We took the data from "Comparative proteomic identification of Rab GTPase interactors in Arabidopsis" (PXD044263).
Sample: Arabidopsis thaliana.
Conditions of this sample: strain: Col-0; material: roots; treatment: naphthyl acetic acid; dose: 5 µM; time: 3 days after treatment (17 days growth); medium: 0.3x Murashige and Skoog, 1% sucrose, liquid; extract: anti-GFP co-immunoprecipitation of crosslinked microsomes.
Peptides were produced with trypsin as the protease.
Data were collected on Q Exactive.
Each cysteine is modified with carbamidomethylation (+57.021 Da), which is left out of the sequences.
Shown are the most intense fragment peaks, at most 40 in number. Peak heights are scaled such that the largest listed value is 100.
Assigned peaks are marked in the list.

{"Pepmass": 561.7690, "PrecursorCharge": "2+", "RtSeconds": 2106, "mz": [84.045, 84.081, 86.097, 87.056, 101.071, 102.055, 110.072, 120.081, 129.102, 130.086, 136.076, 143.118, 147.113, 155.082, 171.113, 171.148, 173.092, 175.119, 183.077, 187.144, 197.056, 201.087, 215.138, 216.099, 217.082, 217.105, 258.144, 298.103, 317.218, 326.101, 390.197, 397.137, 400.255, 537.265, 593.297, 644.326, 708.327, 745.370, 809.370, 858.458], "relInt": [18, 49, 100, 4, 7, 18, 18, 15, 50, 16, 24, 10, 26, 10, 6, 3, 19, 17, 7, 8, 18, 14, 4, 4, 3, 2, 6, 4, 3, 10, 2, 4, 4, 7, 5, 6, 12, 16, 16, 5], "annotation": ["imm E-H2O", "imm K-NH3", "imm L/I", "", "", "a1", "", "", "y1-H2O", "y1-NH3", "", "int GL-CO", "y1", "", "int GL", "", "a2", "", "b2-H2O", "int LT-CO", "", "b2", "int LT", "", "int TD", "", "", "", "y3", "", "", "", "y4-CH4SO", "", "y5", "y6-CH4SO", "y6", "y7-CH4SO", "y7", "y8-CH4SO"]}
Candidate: EALTDEM[Oxidation]GLK 99%
Formula: C46H79N11O19S
Precursor error: -3.6 ppm
Protein match: ADP-ribosylation factor-like protein 8b (ARL8B, Q93Y31)
Protein's organism: Arabidopsis thaliana
Precursor neutral mass: 1121.523 Da
Residues the ladder does not order: E1-A2, E6-M7, G8-L9